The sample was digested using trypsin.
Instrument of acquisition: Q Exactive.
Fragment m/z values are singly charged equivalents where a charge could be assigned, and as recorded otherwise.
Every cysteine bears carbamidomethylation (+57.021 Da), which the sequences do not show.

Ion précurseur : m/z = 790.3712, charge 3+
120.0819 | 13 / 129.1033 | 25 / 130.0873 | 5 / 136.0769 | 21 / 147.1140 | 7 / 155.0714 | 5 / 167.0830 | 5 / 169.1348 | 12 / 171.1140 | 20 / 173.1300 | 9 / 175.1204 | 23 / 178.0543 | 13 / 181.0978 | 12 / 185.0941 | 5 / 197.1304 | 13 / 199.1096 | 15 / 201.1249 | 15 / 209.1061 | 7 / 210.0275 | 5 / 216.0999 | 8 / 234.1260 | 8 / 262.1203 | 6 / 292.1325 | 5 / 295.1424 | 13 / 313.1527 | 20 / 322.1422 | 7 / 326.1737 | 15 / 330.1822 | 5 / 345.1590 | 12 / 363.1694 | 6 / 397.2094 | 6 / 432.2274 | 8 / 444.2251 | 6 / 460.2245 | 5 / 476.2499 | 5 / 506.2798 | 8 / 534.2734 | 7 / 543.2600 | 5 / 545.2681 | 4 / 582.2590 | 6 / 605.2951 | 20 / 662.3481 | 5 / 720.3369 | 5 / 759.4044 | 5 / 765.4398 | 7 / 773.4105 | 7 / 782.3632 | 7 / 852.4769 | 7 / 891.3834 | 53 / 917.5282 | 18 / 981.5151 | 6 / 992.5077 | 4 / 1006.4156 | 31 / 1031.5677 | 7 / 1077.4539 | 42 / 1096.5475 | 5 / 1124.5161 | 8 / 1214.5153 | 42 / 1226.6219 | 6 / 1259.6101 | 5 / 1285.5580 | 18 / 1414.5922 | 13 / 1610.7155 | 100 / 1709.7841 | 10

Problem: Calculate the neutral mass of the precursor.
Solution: A neutral mass of 2368.092 Da follows from (m/z − 1.00728) × 3.

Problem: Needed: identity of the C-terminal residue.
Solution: Arginine, symbol R.

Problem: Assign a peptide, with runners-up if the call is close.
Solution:
* PTNFTVVPVEAHADGGGDETAER, probability 0.99

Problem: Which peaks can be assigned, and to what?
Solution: 175.12 y1, 476.25 y4, 605.30 y5, 891.38 y9, 1006.42 y10, 1077.45 y11, 1214.52 y12, 1285.56 y13, 1414.59 y14, 1610.72 y16, 1709.78 y17, 199.11 b2, 313.15 b3, 460.22 b4, 759.40 b7, 181.10 b2-H2O, 295.14 b3-H2O, 543.26 b5-H2O, 171.11 a2, 432.23 a4, 169.13 int(VP-CO), 173.13 int(TV-CO), 197.13 int(VP), 201.12 int(TV), 209.11 int(AH), 216.10 int(TN), 234.13 int(NF-CO), 262.12 int(NF), 326.17 int(PVE), 345.16 int(TNF-H2O), 363.17 int(TNF), 397.21 int(PVEA), 534.27 int(PVEAH), 120.08 imm. F

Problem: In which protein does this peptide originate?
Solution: Solute carrier family 12 member 7 (SLC12A7, Q9Y666), residues 2 to 24.

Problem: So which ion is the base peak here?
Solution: m/z 1610.7155 = y16; the last 16 residues (PVEAHADGGGDETAER), charge 1+.